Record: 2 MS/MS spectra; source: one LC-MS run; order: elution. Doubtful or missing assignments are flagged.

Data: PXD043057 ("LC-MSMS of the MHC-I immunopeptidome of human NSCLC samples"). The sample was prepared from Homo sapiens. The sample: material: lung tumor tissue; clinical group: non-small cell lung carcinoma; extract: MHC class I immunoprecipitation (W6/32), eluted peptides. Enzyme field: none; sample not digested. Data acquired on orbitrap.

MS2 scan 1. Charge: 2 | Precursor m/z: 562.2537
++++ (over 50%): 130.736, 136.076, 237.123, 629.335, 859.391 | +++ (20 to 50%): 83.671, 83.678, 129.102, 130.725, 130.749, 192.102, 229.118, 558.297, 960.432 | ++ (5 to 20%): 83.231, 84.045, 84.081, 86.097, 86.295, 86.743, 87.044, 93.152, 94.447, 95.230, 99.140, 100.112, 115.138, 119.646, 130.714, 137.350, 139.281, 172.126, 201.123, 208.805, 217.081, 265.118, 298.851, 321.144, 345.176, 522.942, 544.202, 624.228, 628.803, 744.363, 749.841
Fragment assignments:
* 345.18 = y3+
* 558.30 = y5+
* 629.34 = y6+
* 744.36 = y7+
* 859.39 = y8+
* 960.43 = y9+
* 265.12 = b2+
* 237.12 = a2+
* 217.08 = int(TD)
* 84.05 = Q-NH3 immonium
* 136.08 = Y immonium
Top hit: YTDDAGRPQT (high)
Share of listed intensity explained: 46%; Backbone bonds with an ion: 6 of 9

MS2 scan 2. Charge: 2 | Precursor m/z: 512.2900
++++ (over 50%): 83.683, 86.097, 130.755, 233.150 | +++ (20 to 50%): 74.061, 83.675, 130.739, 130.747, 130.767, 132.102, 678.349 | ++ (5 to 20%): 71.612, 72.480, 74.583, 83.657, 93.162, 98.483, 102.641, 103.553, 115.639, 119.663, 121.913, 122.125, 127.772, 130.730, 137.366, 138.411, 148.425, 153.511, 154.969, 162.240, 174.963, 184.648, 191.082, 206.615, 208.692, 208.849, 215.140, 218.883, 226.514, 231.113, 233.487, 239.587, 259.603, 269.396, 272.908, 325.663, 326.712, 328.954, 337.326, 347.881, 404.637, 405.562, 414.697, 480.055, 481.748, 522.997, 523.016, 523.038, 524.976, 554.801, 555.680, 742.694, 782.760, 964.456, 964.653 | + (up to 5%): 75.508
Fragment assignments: no assignments
Top hit: unknown